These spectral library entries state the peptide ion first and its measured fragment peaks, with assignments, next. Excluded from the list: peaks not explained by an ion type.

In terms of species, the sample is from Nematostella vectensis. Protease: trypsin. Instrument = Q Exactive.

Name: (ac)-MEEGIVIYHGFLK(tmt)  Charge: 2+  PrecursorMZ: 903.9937
102.055 (13) immonium E / 104.053 (3) immonium M /
110.071 (27) immonium H / 120.081 (6) immonium F /
136.075 (7) immonium Y / 143.117 (2) int. GI-28 /
146.063 (8) a1 / 171.112 (2) int. GI /
174.058 (20) b1 / 185.164 (5) int. IV-28 /
187.071 (2) int. EG / 195.087 (6) int. HG /
213.159 (5) int. IV / 230.169 (30) intact tag /
241.081 (8) int. EE-18 / 259.092 (19) int. EE /
270.180 (6) int. GIV / 273.133 (4) int. YH-28 /
298.102 (12) int. EEG-18 / 300.154 (4) int. EGI /
301.128 (10) int. YH / 303.100 (26) b2 /
316.113 (44) int. EEG / 342.154 (2) int. HGF /
358.150 (3) int. YHG / 376.275 (44) y1 /
414.213 (4) int. IYH / 432.142 (32) b3 /
455.239 (3) int. HGFL / 471.153 (5) b4-18 /
489.164 (100) b4 / 489.358 (26) y2 /
497.288 (6) y6^2 / 553.830 (4) y7^2 /
574.252 (6) a5 / 584.236 (3) b5-18 /
602.247 (44) b5 / 603.364 (5) y8^2 /
636.426 (19) y3 / 693.447 (86) y4 /
701.315 (14) b6 / 830.506 (49) y5 /
993.568 (41) y6 / 1106.652 (26) y7 /
1205.721 (17) y8 / 1375.829 (3) y10
Est. probability: 0.90

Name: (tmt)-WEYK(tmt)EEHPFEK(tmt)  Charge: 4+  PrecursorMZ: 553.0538
102.055 (7) immonium E / 110.071 (92) immonium H /
120.081 (10) immonium F / 136.075 (7) immonium Y /
217.133 (51) int. PF-28 / 230.169 (45) intact tag /
245.128 (17) int. PF / 249.097 (5) int. EH-18 /
267.108 (6) int. EH / 326.696 (2) y3^2 /
374.169 (4) int. PFE / 376.275 (39) y1 /
388.254 (2) a1 / 416.249 (6) b1 /
487.306 (9) y2-18 / 505.317 (76) y2 /
545.290 (11) b2 / 652.384 (79) y3 /
749.437 (80) y4 / 779.412 (3) b8^2 /
868.485 (4) y5-18 / 1037.615 (5) a4 /
1065.609 (16) b4 / 1166.656 (12) a5 /
1194.653 (44) b5 / 1295.699 (46) a6 /
1323.694 (100) b6 / 1432.757 (63) a7 /
1442.742 (3) b7-18 / 1460.752 (52) b7 /
1557.807 (3) b8
Est. probability: 0.99

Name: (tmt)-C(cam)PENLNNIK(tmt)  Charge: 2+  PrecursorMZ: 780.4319
227.102 (5) int. PE / 229.092 (3) int. NN /
230.169 (100) intact tag / 341.144 (8) int. PEN /
362.204 (59) a1 / 376.274 (52) y1 /
390.199 (90) b1 / 454.228 (4) int. PENL /
489.358 (17) y2 / 568.271 (3) int. PENLN /
585.835 (6) y8^2 / 588.298 (5) a3 /
603.400 (17) y3 / 616.294 (14) b3 /
682.315 (5) int. PENLNN / 700.417 (6) y4-17 /
702.341 (5) a4 / 717.442 (22) y4 /
730.335 (18) b4 / 771.427 (6) precursor-18^2 /
815.423 (6) a5 / 830.526 (12) y5 /
843.419 (13) b5 / 927.541 (4) y6-17 /
944.568 (14) y6 / 957.461 (11) b6 /
1043.509 (4) a7 / 1071.505 (20) b7 /
1073.609 (4) y7 / 1152.652 (3) y8-18 /
1153.637 (10) y8-17 / 1156.594 (5) a8 /
1170.663 (69) y8 / 1184.591 (12) b8
Est. probability: 0.99